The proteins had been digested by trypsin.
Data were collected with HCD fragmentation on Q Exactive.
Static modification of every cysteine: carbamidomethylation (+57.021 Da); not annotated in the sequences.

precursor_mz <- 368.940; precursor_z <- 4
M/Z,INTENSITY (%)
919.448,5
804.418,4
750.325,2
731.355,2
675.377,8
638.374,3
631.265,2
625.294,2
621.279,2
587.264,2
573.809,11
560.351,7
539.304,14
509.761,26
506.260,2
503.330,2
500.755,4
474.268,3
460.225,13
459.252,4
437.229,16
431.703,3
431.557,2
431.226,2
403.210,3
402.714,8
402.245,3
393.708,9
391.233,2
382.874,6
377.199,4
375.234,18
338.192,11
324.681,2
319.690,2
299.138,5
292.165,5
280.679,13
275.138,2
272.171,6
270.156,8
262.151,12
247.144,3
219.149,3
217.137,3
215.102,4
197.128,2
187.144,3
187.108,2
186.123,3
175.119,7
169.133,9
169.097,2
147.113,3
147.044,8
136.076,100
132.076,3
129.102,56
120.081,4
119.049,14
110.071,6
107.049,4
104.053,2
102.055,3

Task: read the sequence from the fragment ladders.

The precursor at m/z 368.940 with charge 4+ has a neutral mass of 1471.731 Da.

From the C-terminus, the y series, with water plus one proton (19.018) as its origin:
y1 175.119: +156.101 = R
y2 262.151: +87.032 = S
y3 375.234: +113.083 = L/I
y4 503.330: +128.096 = K
y5 560.351: +57.021 = G
y6 675.377: +115.026 = maybe D
y7 804.418: +129.041 = E
y8 919.448: +115.030 = D
MH+ - last y ion: 553.29 = a gap that this step does not resolve

So far the sequence reads <553.29>DE<115.026>GKLSR, with masses in place of the unread parts. L stands for leucine or isoleucine, which have the same mass.

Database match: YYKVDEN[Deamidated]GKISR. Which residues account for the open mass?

553.29 = YYKV (calculated 553.290)
115.026 = N[Deamidated] (calculated 115.027)
Its calculated mass is 1471.731 Da, and the precursor gives 1471.731.

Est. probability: 99%
Peak identities:
- imm E, 102.055
- imm Y, 136.076
- y(1), 175.119
- internal GK, 186.123
- internal VD-CO, 187.108
- internal VD, 215.102
- y(2), 262.151
- y(5)++, 280.679
- internal YK, 292.165
- a(2), 299.138
- y(6)++, 338.192
- y(3), 375.234
- y(10)+++, 382.874
- internal YKV, 391.233
- y(7)-H2O++, 393.708
- y(7)++, 402.714
- y(11)+++, 437.229
- y(8)++, 460.225
- y(9)-H2O++, 500.755
- y(4), 503.330
- internal YKVD, 506.260
- y(9)++, 509.761
- y(5), 560.351
- y(10)++, 573.809
- y(6), 675.377
- y(7), 804.418
- y(8), 919.448